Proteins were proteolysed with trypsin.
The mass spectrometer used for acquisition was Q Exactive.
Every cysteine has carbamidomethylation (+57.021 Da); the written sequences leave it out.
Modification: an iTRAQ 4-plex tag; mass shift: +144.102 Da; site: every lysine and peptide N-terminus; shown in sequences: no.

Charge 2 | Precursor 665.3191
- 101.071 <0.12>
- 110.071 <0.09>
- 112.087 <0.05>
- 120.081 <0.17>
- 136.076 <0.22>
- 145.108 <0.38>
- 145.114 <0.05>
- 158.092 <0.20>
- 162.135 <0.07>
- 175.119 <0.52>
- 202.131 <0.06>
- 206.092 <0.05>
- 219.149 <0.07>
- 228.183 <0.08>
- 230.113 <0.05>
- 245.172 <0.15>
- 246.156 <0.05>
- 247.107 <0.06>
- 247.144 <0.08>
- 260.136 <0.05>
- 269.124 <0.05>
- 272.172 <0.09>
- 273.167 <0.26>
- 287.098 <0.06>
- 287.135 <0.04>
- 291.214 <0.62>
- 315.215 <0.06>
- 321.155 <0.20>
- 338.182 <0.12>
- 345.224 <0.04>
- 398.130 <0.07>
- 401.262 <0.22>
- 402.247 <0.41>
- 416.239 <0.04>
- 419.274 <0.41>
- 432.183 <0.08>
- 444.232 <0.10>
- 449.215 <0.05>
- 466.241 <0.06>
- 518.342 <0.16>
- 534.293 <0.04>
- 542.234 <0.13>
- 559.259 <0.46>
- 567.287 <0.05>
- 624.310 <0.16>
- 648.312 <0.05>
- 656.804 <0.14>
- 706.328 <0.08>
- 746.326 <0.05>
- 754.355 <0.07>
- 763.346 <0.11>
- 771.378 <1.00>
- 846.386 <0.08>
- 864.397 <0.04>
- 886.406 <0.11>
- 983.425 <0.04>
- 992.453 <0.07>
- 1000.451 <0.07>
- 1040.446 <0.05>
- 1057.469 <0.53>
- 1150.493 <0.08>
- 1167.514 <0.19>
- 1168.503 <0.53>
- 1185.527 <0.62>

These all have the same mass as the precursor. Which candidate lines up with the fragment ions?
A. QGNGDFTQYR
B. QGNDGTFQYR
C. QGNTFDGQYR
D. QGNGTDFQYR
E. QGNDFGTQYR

Which one? E, QGNDFGTQYR.

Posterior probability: 0.99
Fragment annotation:
m/z 175.119: y1
m/z 338.182: y2
m/z 466.241: y3
m/z 567.287: y4
m/z 624.310: y5
m/z 771.378: y6
m/z 886.406: y7
m/z 1000.451: y8
m/z 1057.469: y9
m/z 273.167: b1
m/z 444.232: b3
m/z 559.259: b4
m/z 706.328: b5
m/z 763.346: b6
m/z 864.397: b7
m/z 992.453: b8
m/z 158.092: y1-NH3
m/z 321.155: y2-NH3
m/z 449.215: y3-NH3
m/z 754.355: y6-NH3
m/z 983.425: y8-NH3
m/z 1040.446: y9-NH3
m/z 542.234: b4-NH3
m/z 746.326: b6-NH3
m/z 846.386: b7-H2O
m/z 245.172: a1
m/z 416.239: a3
m/z 656.804: prec-NH3++
m/z 230.113: int TQ
m/z 269.124: int GTQ-H2O
m/z 287.098: int GND
m/z 287.135: int GTQ
m/z 101.071: Q immonium
m/z 112.087: R-NH3 immonium
m/z 120.081: F immonium
m/z 136.076: Y immonium
m/z 145.108: whole tag